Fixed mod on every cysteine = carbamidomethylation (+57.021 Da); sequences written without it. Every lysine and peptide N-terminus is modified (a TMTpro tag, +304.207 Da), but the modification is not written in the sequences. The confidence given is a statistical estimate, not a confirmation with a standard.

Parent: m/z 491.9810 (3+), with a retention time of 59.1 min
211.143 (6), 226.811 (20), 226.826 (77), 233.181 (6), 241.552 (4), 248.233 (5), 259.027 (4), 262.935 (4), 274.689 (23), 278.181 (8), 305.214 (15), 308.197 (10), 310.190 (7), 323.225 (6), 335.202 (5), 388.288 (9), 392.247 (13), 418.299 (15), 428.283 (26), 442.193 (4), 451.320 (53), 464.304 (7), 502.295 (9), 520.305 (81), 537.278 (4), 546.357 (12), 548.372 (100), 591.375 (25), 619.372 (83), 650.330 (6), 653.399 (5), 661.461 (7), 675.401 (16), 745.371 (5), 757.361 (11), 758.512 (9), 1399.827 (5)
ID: SQVPPLPK (secure, 99%)
Theoretical neutral mass: 1472.9212 Da | Matched intensity: 65% | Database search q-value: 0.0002 | Source protein: Tryptophan 2,3-dioxygenase (kynA, Q6MM37) | Protein's organism: Bdellovibrio bacteriovorus | Order not fixed by the main ion series: none
Matched peaks: 451.320 -> y1, 548.372 -> y2, 274.689 -> y2^2, 661.461 -> y3, 758.512 -> y4, 428.283 -> y5^2, 392.247 -> b1, 520.305 -> b2, 619.372 -> b3, 502.295 -> b2-18, 591.375 -> a3, 211.143 -> internal PL, 308.197 -> internal PPL, 305.214 -> whole tag

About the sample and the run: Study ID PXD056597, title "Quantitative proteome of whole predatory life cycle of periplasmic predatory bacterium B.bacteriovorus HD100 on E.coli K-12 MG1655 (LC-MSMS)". Sample from Bdellovibrio bacteriovorus HD100. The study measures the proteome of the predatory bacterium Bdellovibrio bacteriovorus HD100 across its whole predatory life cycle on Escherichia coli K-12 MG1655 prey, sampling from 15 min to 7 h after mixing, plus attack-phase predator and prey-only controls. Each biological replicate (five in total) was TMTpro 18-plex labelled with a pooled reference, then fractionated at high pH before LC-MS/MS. Sample details: strain: HD100 and K-12 MG1655; material: cell pellet; genotype: wild type; medium: Ca/HEPES buffer. The peptides result from digestion with trypsin. MS/MS acquired on Orbitrap Fusion Lumos.